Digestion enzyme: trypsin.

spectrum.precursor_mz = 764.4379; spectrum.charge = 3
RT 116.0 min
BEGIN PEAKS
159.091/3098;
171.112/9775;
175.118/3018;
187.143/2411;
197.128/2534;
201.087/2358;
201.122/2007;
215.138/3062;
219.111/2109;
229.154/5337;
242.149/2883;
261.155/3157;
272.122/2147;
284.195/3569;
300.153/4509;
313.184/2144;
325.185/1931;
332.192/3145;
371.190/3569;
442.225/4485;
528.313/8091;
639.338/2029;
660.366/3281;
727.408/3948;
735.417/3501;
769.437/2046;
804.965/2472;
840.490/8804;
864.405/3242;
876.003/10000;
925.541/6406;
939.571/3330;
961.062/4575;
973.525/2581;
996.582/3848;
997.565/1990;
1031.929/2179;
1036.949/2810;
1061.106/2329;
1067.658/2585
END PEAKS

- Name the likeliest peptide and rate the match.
  GIEAAVAAAVEELKVIAQPVANK, 99%

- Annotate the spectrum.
  171.11 [b(2)+]; 197.13 [PV internal]; 201.09 [EA internal]; 242.15 [AAV internal]; 261.16 [y(2)+]; 272.12 [EAA internal]; 284.20 [VIA internal]; 300.15 [b(3)+]; 313.18 [IAQ internal]; 325.19 [QPV internal]; 332.19 [y(3)+]; 371.19 [b(4)+]; 442.23 [b(5)+]; 528.31 [y(5)+]; 639.34 [y(6)-NH3+]; 727.41 [y(7)+]; 769.44 [y(14)++]; 804.97 [y(15)++]; 840.49 [y(8)+]; 876.00 [y(17)++]; 925.54 [y(18)++]; 939.57 [y(9)+]; 961.06 [y(19)++]; 996.58 [y(20)++]; 1061.11 [y(21)++]; 1067.66 [y(10)+]

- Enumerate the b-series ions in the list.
  b2, b3, b4 and b5.

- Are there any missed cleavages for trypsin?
  Yes, 1; the enzyme did not cut after K14.

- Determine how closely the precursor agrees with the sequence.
  Error +1.0 ppm vs. calculated m/z 764.4372.